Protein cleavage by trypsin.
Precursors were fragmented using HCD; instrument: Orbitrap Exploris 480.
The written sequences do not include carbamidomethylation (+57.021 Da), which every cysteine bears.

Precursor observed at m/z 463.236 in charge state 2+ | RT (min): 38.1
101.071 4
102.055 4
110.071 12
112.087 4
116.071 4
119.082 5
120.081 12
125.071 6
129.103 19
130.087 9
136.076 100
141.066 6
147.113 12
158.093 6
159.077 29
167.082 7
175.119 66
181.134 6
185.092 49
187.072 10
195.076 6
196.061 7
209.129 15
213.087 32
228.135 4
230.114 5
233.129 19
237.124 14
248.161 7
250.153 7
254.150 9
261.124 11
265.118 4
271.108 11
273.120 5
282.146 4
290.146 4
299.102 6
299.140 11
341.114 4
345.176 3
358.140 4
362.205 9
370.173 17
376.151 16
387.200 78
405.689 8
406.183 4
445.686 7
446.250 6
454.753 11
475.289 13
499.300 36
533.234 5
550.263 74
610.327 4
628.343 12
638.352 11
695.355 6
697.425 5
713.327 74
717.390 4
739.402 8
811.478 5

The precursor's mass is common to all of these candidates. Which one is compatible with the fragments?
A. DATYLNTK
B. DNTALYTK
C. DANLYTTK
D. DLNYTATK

A, peptide DATYLNTK. Per candidate, the matched b and y ions number 7 for A, 2 for B, 4 for C and 2 for D.

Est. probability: 0.99
Annotated peaks:
  147.113 y1
  248.161 y2
  362.205 y3
  475.289 y4
  638.352 y5
  739.402 y6
  187.072 b2
  129.103 y1-H2O
  130.087 y1-NH3
  345.176 y3-NH3
  159.077 a2
  136.076 imm. Y
Probably mixed in: DPYYPDR (2+), giving y1 175.119, b2 213.087, y2 290.146, b3 376.151, y3 387.200, y4 550.263, y5 713.327